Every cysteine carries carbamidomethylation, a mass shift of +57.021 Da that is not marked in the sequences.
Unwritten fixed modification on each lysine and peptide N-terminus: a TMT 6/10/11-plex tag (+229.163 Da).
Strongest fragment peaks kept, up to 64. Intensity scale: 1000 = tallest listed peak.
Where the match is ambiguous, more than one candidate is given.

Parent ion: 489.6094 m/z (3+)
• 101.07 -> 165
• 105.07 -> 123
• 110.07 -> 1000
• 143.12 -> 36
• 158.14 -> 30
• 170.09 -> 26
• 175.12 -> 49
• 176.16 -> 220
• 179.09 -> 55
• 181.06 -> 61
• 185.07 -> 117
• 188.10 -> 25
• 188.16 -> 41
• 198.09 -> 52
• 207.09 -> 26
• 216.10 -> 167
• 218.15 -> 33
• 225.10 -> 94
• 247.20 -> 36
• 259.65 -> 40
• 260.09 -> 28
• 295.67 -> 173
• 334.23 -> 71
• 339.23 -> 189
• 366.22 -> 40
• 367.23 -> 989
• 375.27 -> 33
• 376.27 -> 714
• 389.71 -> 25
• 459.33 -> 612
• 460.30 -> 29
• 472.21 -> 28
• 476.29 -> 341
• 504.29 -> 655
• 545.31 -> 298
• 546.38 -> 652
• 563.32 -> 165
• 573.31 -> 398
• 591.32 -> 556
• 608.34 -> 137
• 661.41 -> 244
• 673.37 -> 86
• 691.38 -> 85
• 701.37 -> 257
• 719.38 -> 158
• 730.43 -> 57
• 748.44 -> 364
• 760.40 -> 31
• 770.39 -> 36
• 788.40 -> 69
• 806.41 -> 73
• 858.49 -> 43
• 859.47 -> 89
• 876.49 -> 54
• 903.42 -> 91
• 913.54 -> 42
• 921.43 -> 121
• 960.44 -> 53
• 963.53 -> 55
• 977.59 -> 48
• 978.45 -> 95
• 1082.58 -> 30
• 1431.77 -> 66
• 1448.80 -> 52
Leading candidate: HHSQSDGLK, probability 0.99
PTMs: only the fixed ones; Calculated mass: 1465.8043 Da; Matched intensity: 75%; Source protein: Gelsolin-like domain-containing protein (NEMVEDRAFT_v1g192951, A7SS67); Position in protein: 414-422; Organism: Nematostella vectensis; Neutral mass: 1465.806 Da; Order taken from the database: none
Identified fragments:
376.27  y1
546.38  y3
661.41  y4
748.44  y5
876.49  y6
963.53  y7
367.23  b1
504.29  b2
591.32  b3
719.38  b4
806.41  b5
921.43  b6
978.45  b7
730.43  y5-H2O
858.49  y6-H2O
859.47  y6-NH3
1082.58  y8-H2O
573.31  b3-H2O
701.37  b4-H2O
788.40  b5-H2O
903.42  b6-H2O
960.44  b7-H2O
339.23  a1
476.29  a2
563.32  a3
691.38  a4
188.10  int(SQ-CO)
198.09  int(SQ-H2O)
207.09  int(HS-H2O)
216.10  int(SQ)
225.10  int(HS)
260.09  int(SDG)
101.07  immonium Q
110.07  immonium H

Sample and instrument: The sample is from Nematostella vectensis. The sample: material: decellularized mesoglea (extracellular matrix). Enzyme: trypsin. The instrument used was Q Exactive.